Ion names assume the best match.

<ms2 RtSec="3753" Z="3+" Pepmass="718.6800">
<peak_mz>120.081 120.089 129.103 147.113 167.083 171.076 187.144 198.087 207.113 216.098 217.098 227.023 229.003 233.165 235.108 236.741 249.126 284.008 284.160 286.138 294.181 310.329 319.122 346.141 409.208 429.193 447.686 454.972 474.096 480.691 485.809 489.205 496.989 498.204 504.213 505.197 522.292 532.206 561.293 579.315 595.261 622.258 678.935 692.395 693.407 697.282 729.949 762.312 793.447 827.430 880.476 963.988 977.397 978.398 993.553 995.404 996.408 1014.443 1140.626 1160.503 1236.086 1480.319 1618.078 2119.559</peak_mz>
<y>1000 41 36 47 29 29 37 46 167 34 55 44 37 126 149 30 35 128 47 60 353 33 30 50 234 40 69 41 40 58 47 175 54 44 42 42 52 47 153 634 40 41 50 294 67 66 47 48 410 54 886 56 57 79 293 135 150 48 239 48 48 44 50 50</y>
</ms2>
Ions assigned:
y1	147.113
y2	294.181
y3	409.208
y4	522.292
y5	579.315
y6	692.395
y7	793.447
y8	880.476
y9	993.553
y10	1140.626
b2	235.108
b6	697.282
y1-H2O	129.103
b2-H2O	217.098
b3-H2O	346.141
b5-H2O	532.206
a2	207.113
TF internal	249.126
GID internal	286.138
imm(F)	120.081
Ranking:
1) FSEDAFN[Deamidated]TTFISTIGIDFK, 0.95
2) FSEDAFNTTFISTIGIDFK as its M+1 isotope, 0.05
Chemical formula: C100H144N20O33
Backbone bonds with an ion: 12 of 18
Protein match: Ras-related protein Rab-8B (RAB8B, Q92930)
Position in protein: 28-46
Organism: Homo sapiens
Precursor neutral mass: 2153.018 Da
Order not fixed by the main ion series: F1-S2, E3-F6, N7-T9

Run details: Species sampled: Homo sapiens. Digestion was done with trypsin. Precursors were fragmented using HCD.